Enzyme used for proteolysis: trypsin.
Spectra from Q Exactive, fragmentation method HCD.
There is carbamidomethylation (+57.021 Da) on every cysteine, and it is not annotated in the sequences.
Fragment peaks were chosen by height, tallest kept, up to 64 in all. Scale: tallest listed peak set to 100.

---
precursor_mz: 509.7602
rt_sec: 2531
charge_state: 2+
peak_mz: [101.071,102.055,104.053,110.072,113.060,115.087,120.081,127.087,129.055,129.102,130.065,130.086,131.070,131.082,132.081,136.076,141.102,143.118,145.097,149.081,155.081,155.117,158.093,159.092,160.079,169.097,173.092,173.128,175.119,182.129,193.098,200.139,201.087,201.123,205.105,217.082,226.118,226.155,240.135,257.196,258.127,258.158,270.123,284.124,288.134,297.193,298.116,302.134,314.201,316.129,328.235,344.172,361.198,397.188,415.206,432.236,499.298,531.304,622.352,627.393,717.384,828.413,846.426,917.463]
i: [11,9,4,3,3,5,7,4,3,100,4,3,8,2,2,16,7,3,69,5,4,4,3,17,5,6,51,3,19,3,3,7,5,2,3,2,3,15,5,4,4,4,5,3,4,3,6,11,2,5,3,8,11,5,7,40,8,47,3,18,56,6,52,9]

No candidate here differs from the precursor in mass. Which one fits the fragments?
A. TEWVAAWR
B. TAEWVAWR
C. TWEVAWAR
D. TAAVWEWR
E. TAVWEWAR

The answer is B. Looking at matched b and y ions, we get 4 for A, 9 for B, 4 for C, 5 for D and 5 for E.

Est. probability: 0.99
Fragment ions: 102.06 is immonium E; 145.10 is a2; 155.08 is b2-18; 158.09 is y1-17; 159.09 is immonium W; 173.09 is b2; 175.12 is y1; 201.09 is internal AE; 284.12 is b3-18; 288.13 is internal EW-28; 298.12 is internal EW-18; 302.13 is b3; 316.13 is internal EW; 344.17 is y2-17; 361.20 is y2; 415.21 is y3-17; 432.24 is y3; 531.30 is y4; 717.38 is y5; 828.41 is y6-18; 846.43 is y6; 917.46 is y7